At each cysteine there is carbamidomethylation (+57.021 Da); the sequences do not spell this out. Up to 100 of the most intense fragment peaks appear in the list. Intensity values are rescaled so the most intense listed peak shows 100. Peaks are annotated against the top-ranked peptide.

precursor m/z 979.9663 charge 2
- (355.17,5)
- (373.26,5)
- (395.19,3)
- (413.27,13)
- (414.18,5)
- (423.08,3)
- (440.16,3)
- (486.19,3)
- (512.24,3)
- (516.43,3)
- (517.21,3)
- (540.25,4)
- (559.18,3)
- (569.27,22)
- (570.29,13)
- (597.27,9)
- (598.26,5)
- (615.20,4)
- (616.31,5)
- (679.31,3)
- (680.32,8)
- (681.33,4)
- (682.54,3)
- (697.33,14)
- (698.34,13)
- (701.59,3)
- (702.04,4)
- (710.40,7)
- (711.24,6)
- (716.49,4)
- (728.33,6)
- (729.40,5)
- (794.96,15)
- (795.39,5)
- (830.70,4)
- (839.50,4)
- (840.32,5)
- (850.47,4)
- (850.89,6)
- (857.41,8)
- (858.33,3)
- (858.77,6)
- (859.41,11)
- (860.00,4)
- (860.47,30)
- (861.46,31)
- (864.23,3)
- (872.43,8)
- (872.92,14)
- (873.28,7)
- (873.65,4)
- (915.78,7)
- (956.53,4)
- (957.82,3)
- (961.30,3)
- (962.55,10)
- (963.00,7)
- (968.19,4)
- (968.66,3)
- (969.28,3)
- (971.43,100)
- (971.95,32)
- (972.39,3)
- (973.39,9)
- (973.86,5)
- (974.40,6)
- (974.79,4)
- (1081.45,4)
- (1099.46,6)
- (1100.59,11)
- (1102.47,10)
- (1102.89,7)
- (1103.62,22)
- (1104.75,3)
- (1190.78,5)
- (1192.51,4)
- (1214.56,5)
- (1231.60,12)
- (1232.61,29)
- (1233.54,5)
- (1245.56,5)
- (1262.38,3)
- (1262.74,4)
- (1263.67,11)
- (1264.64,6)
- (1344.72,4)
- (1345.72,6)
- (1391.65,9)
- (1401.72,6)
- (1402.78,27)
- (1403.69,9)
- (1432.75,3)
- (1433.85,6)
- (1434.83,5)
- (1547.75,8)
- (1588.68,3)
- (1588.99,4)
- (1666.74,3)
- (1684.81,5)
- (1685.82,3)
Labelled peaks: 413.27 (y3 +HEK), 512.24 (y4 +V), 569.27 (y5 +G), 697.33 (y6 +Q), 860.47 (y7 +Y), 973.39 (y8 +L), 1102.47 (y9 +E), 1231.60 (y10 +E), 1344.72 (y11 +L), 1401.72 (y12 +G), 615.20 (b6), 728.33 (b7 +L), 857.41 (b8 +E), 1099.46 (b10 +EL), 1262.74 (b11 +Y), 395.19 (y3-H2O), 679.31 (y6-H2O), 680.32 (y6-NH3), 956.53 (y8-NH3), 1214.56 (y10-NH3), 540.25 (b5-H2O), 597.27 (b6-H2O), 710.40 (b7-H2O), 839.50 (b8-H2O), 1081.45 (b10-H2O), 1666.74 (b15-NH3), 971.95 (precursor-NH3++), 414.18 (y3 13C), 598.26 (b6-H2O 13C), 681.33 (y6-NH3 13C), 858.33 (b8 13C)
ID: EIEGEGLEELYQGVHEK (0.99)
Modified residues: none
Molecular formula: C85H131N21O32
Theoretical neutral mass: 1957.9269 Da
Bond coverage: 10 of 16
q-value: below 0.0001
Source protein: Large ribosomal subunit protein uL18 C-terminal eukaryotes domain-containing protein (AB1Y20_023237, A0AB34JFM4)
Protein positions: 229-245
Neutral mass: 1957.918 Da

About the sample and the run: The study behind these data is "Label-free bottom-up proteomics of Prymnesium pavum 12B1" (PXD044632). Material from Prymnesium parvum was analysed. Sample details: strain: 12B1; material: lyophilized cell pellet; extract: tryptic peptides (urea/SDS lysate). Digestion protease: trypsin. Instrument: Orbitrap Fusion (fragmentation by CID). MS2 resolution: low (0.5 m/z tolerance).